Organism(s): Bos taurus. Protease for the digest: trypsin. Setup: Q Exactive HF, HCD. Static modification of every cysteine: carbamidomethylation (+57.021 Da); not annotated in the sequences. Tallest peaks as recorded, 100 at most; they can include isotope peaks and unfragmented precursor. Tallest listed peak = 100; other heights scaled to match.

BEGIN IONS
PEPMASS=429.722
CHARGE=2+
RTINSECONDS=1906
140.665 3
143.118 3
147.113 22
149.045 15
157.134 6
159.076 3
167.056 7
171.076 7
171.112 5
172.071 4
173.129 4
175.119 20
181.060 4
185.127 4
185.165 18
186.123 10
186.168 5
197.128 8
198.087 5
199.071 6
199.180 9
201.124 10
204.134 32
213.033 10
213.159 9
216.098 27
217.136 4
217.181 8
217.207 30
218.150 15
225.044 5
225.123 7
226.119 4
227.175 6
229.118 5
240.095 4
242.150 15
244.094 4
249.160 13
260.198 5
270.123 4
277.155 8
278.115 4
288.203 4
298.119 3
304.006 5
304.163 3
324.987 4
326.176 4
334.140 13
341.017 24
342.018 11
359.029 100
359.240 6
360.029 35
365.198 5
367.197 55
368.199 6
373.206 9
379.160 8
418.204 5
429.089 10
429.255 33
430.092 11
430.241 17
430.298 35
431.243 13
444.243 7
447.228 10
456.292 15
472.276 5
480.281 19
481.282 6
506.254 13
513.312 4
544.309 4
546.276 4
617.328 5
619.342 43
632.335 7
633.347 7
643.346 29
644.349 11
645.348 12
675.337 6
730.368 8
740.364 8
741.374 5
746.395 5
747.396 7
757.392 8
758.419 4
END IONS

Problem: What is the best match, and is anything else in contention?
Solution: TNYLYGK
P(correct): 0.99

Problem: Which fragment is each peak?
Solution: [(147.113, "y1+"), (186.123, "y2-H2O+"), (198.087, "b2-H2O+"), (199.071, "b2-NH3+"), (204.134, "y2+"), (216.098, "b2+"), (367.197, "y3+"), (368.199, "y3+ M+1"), (379.160, "b3+"), (480.281, "y4+"), (481.282, "y4+ M+1"), (643.346, "y5+"), (644.349, "y5+ M+1"), (740.364, "y6-NH3+"), (757.392, "y6+")]

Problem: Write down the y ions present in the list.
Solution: y1, y2, y3, y4, y5 and y6.

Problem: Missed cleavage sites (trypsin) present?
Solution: Zero.